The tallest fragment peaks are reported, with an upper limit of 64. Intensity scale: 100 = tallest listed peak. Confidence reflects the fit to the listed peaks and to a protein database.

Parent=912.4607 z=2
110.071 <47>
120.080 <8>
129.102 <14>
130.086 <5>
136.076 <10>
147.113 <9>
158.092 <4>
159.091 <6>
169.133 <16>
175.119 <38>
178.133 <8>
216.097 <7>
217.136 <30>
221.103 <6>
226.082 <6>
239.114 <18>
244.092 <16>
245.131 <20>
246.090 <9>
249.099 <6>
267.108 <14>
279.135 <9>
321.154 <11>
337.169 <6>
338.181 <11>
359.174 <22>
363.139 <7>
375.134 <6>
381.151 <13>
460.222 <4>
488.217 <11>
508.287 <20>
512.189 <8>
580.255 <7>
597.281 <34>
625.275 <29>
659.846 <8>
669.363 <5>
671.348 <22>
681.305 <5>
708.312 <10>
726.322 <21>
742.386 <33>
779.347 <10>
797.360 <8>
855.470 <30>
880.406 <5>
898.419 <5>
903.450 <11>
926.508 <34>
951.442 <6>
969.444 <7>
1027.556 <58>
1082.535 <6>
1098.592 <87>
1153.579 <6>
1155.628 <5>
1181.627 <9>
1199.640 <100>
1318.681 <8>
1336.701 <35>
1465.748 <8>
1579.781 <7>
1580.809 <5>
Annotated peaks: 1199.640 = y(11) | 1098.592 = y(10) | 1027.556 = y(9) | 110.071 = imm H | 175.119 = y(1) | 1336.701 = y(12) | 926.508 = y(8) | 597.281 = a(5) | 742.386 = y(6) | 217.136 = a(2) | 855.470 = y(7) | 625.275 = b(5) | 359.174 = b(3) | 671.348 = y(5) | 726.322 = b(6) | 508.287 = y(4) | 245.131 = b(2) | 239.114 = internal-HT | 244.092 = internal-NE | 267.108 = internal-EH | 381.151 = internal-NEH | 903.450 = prec-H2O++ | 338.181 = y(2) | 321.154 = y(2)-NH3 | 488.217 = b(4) | 708.312 = b(6)-H2O | 779.347 = b(7)-H2O | 136.076 = imm Y | 246.090 = internal-MN | 1181.627 = y(11)-H2O | 797.360 = b(7) | 659.846 = y(12)-H2O++ | 1318.681 = y(12)-H2O | 512.189 = internal-MNEH | 1465.748 = y(13) | 1579.781 = y(14) | 216.097 = internal-NE-CO | 363.139 = internal-NEH-H2O | 969.444 = b(9) | 1082.535 = b(10) | 375.134 = internal-MNE | 951.442 = b(9)-H2O | 226.082 = internal-NE-H2O | 249.099 = internal-EH-H2O | 221.103 = internal-HT-H2O | 460.222 = a(4) | 158.092 = y(1)-NH3
What it could be:
1) IMNEHTATALAYGIYR (prob. 99%)
Modifications: none; Chemical formula: C81H126N22O24S; Monoisotopic mass: 1822.9036 Da; Mass error: +1.8 ppm; Cleavages seen: 13 of 15; Order not fixed by the main ion series: I1-M2, G13-I14

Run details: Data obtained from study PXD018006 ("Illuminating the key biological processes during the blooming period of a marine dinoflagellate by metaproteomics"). This one is from Prorocentrum donghaiense. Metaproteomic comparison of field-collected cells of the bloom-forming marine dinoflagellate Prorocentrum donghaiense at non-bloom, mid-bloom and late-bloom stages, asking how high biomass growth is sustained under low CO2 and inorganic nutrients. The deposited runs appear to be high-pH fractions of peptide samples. Sample details: material: cells (field phytoplankton); setting: coastal sea, dinoflagellate bloom area; extract: tryptic peptides, high-pH reversed-phase fraction. Proteins were proteolysed with trypsin. The instrument in this experiment was Q Exactive HF; ions were fragmented by HCD.